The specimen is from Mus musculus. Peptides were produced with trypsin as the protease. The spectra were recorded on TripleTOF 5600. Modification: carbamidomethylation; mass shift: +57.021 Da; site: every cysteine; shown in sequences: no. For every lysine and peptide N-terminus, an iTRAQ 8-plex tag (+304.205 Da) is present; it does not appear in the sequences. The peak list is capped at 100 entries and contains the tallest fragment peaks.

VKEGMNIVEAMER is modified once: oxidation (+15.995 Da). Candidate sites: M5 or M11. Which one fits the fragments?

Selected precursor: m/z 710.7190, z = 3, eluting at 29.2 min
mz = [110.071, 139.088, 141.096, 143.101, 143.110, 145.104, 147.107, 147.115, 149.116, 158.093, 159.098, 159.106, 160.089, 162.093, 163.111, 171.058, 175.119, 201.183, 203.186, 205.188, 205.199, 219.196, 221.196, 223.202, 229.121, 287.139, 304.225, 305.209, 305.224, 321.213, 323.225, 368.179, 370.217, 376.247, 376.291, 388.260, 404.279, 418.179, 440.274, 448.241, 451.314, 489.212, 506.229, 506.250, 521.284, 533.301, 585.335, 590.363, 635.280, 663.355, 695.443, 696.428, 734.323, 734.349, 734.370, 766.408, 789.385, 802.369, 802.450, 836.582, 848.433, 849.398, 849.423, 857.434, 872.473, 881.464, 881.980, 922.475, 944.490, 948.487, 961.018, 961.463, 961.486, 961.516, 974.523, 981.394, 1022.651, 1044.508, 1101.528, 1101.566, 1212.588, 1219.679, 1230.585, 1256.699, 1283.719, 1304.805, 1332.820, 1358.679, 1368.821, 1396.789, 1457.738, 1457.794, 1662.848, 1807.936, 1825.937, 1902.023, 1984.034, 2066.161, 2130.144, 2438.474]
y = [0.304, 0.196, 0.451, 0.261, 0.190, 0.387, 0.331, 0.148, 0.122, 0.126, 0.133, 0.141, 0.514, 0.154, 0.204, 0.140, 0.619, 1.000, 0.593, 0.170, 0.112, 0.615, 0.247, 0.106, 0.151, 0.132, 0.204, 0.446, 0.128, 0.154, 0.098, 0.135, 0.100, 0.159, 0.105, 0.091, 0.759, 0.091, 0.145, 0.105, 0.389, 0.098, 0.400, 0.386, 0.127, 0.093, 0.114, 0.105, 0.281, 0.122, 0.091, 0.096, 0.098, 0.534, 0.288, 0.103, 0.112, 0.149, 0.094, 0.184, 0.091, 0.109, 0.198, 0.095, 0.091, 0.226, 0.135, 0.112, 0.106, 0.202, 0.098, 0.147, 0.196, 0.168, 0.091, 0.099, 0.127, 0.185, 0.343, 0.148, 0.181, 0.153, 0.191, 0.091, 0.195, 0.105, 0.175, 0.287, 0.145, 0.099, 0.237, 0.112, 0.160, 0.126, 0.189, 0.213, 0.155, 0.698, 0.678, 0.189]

Modification at M5 explains y(4) at 506.229, y(5) at 635.280 and y(6) at 734.349; modification at M11 does not. Site: M5. Peptide: VKEGM(+15.99)NIVEAMER.

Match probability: 99%
Annotated peaks: y(1)-NH3 = 158.093, y(1) = 175.119, y(2)-NH3 = 287.139, a(1) = 376.291, b(1) = 404.279, y(3)-NH3 = 418.179, y(4)-NH3 = 489.212, y(4) = 506.229, b(5)(2+) = 585.335, y(5) = 635.280, y(6) = 734.349, b(2) = 836.582, y(8) = 961.486, b(4) = 1022.651, y(9)-CH4SO = 1044.508, y(10)-CH4SO = 1101.528, b(6) = 1283.719, b(7) = 1396.789, prec = 2130.144